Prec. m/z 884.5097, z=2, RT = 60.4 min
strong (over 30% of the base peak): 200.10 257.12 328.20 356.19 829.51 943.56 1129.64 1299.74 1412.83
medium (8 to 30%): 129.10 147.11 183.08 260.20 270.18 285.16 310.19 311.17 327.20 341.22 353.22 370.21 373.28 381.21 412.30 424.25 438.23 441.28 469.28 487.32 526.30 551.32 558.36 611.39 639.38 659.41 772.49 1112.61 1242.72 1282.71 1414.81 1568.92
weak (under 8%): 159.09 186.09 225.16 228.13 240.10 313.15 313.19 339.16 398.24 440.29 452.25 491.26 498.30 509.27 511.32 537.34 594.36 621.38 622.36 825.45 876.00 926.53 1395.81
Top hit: AQGVLGLWNGLTANLLK (confidence 99%)
Elemental formula: C81H134N22O22
Calculated mass: 1767.0043 Da
Precursor error: +0.3 ppm
Share of listed intensity explained: 85%
Bonds covered: 15 of 16
Protein match: Solute carrier family 25 member 43 (SLC25A43, Q8WUT9)
Species: Homo sapiens
Ions assigned: 129.10: y1-18 | 147.11: y1 | 159.09: immonium W | 183.08: b2-17 | 186.09: int. QG | 200.10: b2 | 228.13: int. NL | 240.10: b3-17 | 257.12: b3 | 260.20: y2 | 270.18: int. GVL | 285.16: int. QGV | 327.20: int. GVLG | 328.20: a4 | 339.16: b4-17 | 341.22: int. NLL | 356.19: b4 | 373.28: y3 | 398.24: int. QGVL | 441.28: a5 | 452.25: b5-17 | 469.28: b5 | 487.32: y4 | 498.30: a6 | 509.27: b6-17 | 526.30: b6 | 558.36: y5 | 611.39: a7 | 621.38: b7-18 | 622.36: b7-17 | 639.38: b7 | 659.41: y6 | 772.49: y7 | 825.45: b8 | 829.51: y8 | 876.00: p-17^2 | 926.53: y9-17 | 943.56: y9 | 1112.61: y10-17 | 1129.64: y10 | 1242.72: y11 | 1282.71: y12-17 | 1299.74: y12 | 1395.81: y13-17 | 1412.83: y13 | 1568.92: y15

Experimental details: The material is from Homo sapiens. Digest: trypsin. Precursors were fragmented using HCD.